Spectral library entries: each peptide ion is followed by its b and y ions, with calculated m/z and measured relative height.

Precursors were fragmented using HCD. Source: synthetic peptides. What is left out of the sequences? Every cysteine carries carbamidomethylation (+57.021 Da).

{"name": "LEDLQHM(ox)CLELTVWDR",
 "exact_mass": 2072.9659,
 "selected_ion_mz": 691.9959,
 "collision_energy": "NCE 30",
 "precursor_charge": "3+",
 "peakList": [[175.119,25,"y1"],[243.134,38,"b2"],[290.146,3,"y2"],[358.161,22,"b3"],[476.225,66,"y3"],[522.218,9,"b8^2"],[575.294,44,"y4"],[643.281,19,"b10^2"],[676.341,100,"y5"],[738.342,28,"y11^2"],[750.347,6,"b12^2"],[789.425,69,"y6"],[858.913,9,"y13^2"],[916.427,81,"y14^2"],[918.468,44,"y7"],[980.948,25,"y15^2"],[1043.428,22,"b8"],[1191.583,19,"y9"],[1285.555,6,"b10"],[1338.618,6,"y10"]]}

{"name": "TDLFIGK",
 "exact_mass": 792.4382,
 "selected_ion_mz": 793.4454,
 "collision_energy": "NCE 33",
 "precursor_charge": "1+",
 "peakList": [[147.113,6,"y1"],[204.134,27,"y2"],[217.082,17,"b2"],[317.218,36,"y3"],[330.166,100,"b3"],[464.287,18,"y4"],[477.234,39,"b4"],[577.371,13,"y5"],[590.318,5,"b5"]]}

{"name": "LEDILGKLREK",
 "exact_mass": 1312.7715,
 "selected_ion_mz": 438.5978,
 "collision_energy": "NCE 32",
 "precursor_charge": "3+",
 "peakList": [[147.113,16,"y1"],[243.134,12,"b2"],[276.155,1,"y2"],[337.221,2,"y5^2"],[358.161,25,"b3"],[365.732,14,"y6^2"],[422.274,40,"y7^2"],[432.257,9,"y3"],[471.245,2,"b4"],[478.816,18,"y8^2"],[536.330,33,"y9^2"],[545.341,25,"y4"],[584.340,2,"b10^2"],[600.851,42,"y10^2"],[673.436,14,"y5"],[730.457,100,"y6"],[843.541,56,"y7"],[956.625,3,"y8"]]}

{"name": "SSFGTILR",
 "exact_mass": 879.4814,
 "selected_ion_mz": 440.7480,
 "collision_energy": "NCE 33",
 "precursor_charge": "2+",
 "peakList": [[175.071,14,"b2"],[175.119,14,"y1"],[288.203,7,"y2"],[353.716,1,"y6^2"],[401.287,11,"y3"],[502.335,21,"y4"],[559.356,100,"y5"],[706.425,55,"y6"],[793.457,5,"y7"]]}

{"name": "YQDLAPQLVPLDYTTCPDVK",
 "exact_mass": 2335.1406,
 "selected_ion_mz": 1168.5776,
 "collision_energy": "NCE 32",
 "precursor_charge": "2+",
 "peakList": [[246.181,6,"y2"],[292.129,26,"b2"],[407.156,49,"b3"],[458.261,23,"y4"],[520.240,13,"b4"],[591.277,17,"b5"],[618.292,9,"y5"],[719.339,6,"y6"],[820.387,9,"y7"],[873.443,10,"y15^2"],[929.473,4,"b8"],[983.450,20,"y8"],[1028.541,6,"b9"],[1098.477,3,"y9"],[1308.614,100,"y11"],[1407.682,15,"y12"],[1520.766,6,"y13"],[1745.878,16,"y15"]]}